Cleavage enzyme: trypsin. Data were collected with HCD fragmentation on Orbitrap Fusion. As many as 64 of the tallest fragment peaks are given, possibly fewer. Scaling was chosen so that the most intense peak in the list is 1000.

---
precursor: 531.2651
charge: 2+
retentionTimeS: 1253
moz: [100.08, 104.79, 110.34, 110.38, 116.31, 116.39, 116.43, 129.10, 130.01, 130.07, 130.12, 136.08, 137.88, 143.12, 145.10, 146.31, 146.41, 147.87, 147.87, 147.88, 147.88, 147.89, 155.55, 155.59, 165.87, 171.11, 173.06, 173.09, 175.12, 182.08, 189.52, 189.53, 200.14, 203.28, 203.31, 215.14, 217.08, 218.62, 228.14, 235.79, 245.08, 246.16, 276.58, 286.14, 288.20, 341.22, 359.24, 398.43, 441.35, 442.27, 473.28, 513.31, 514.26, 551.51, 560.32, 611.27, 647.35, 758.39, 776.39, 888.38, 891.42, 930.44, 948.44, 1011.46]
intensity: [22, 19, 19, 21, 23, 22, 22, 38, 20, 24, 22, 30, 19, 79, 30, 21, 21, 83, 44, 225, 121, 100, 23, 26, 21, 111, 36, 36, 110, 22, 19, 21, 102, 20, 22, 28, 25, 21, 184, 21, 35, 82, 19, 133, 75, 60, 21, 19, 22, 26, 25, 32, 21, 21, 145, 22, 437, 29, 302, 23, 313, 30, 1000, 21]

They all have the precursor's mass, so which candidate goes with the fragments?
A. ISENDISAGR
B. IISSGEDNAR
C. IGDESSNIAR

Option: C; peptide: IGDESSNIAR. In terms of matched b and y ions, the counts are 2 for A, 3 for B and 11 for C.

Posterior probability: 99%
Peak identities:
- a2, 143.12
- b2, 171.11
- internal GD, 173.06
- y1, 175.12
- internal NI-CO, 200.14
- internal ES, 217.08
- internal NI, 228.14
- internal DE, 245.08
- y2, 246.16
- b3, 286.14
- y3, 359.24
- y4, 473.28
- y5, 560.32
- y6, 647.35
- y7-H2O, 758.39
- y7, 776.39
- y8, 891.42
- y9-H2O, 930.44
- y9, 948.44